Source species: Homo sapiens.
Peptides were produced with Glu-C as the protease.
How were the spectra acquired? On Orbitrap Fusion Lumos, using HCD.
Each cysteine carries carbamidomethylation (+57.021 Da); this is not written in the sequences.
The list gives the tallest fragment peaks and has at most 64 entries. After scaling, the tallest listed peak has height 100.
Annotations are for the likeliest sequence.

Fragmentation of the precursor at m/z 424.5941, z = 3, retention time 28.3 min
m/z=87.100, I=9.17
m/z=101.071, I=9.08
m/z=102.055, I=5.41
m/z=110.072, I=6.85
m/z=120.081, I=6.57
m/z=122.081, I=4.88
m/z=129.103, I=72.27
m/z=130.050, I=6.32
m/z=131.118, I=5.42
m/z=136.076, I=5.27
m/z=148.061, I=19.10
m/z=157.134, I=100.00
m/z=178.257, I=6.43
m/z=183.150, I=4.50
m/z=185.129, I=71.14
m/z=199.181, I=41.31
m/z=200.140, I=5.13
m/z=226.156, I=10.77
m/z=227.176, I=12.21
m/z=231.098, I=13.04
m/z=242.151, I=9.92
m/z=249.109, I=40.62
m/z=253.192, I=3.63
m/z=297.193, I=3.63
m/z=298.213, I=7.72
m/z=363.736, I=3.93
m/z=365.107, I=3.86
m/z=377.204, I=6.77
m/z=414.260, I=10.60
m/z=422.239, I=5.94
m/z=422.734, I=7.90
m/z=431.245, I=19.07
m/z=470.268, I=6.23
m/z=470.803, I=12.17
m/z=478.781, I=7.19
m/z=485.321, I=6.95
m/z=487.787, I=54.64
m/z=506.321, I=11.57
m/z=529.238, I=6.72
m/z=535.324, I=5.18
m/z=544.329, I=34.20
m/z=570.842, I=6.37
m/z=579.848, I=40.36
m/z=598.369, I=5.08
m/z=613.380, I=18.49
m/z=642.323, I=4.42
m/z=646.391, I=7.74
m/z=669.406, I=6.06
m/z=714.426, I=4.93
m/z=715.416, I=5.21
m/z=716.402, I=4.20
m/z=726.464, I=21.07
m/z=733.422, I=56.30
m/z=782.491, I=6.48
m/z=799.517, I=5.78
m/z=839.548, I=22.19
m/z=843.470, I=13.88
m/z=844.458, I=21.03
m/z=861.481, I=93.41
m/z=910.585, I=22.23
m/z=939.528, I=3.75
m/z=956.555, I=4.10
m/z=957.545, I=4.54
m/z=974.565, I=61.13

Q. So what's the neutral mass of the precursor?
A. 1270.760 Da; that is (m/z − 1.00728) times 3.

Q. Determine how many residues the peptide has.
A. The peptide has 11 residues.

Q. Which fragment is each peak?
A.
148.061,y_1 +E
249.109,y_2 +T
377.204,y_3 +K
646.391,y_5 +RL
733.422,y_6 +S
861.481,y_7 +Q
431.245,y_7^2+
974.565,y_8 +L
487.787,y_8^2+
544.329,y_9^2+ +L
579.848,y_10^2+ +A
185.129,b_2 +IA
298.213,b_3 +L
782.491,b_7
130.050,y_1-H2O
231.098,y_2-H2O
715.416,y_6-H2O
716.402,y_6-NH3
843.470,y_7-H2O
844.458,y_7-NH3
422.239,y_7-H2O^2+
422.734,y_7-NH3^2+
956.555,y_8-H2O
957.545,y_8-NH3
478.781,y_8-H2O^2+
535.324,y_9-H2O^2+
570.842,y_10-H2O^2+
157.134,a_2
199.181,internal LL-CO
227.176,internal LL
242.151,internal LQ
485.321,internal SRLK
101.071,imm. Q
102.055,imm. E

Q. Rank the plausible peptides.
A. IALLQSRLKTE - very high, 99%

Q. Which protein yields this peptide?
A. Dolichyl-diphosphooligosaccharide--protein glycosyltransferase subunit 1 (RPN1, P04843), residues 530 to 540.